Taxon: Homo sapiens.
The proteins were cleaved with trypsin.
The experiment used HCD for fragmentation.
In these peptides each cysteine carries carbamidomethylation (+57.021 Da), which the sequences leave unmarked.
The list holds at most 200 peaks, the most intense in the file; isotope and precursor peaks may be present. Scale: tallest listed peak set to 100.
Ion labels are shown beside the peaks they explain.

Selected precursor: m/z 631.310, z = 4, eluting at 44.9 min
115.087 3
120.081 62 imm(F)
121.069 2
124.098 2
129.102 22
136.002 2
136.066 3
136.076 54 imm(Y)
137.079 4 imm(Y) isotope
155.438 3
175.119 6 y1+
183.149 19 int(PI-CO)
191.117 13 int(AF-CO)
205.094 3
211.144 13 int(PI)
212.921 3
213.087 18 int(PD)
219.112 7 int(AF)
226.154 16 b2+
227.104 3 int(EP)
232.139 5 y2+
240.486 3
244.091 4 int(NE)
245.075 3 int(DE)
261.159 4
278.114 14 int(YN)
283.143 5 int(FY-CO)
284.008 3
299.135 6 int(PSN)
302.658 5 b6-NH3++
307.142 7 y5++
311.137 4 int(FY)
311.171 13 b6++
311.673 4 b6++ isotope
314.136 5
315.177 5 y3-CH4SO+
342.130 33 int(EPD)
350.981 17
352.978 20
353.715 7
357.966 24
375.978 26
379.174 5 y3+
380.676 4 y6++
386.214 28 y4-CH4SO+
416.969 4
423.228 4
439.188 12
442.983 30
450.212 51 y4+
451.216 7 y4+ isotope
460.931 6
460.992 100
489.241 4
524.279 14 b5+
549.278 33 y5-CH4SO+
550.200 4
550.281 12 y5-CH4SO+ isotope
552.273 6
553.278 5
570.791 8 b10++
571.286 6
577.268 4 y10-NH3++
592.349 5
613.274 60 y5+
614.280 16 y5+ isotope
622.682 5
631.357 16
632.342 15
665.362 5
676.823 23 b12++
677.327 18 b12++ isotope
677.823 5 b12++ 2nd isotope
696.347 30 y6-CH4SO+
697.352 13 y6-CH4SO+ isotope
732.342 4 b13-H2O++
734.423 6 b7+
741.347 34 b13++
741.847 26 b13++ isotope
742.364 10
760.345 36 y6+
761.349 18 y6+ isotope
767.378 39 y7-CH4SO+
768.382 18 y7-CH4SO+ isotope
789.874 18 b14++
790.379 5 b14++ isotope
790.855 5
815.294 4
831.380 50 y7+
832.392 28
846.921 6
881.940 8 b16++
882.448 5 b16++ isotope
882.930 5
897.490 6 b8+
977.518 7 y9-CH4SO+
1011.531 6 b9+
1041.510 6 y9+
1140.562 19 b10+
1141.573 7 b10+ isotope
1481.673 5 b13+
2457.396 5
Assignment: PKPSNPIYNEPDEPIAFYAM[Oxidation]GR (confidence 90%)
Elemental formula: C114H168N28O35S
Theoretical neutral mass: 2521.1948 Da
Matched intensity: 69%
Cleavages seen: 17 of 21
From protein: SH2 domain-containing protein 2A (SH2D2A, Q9NP31)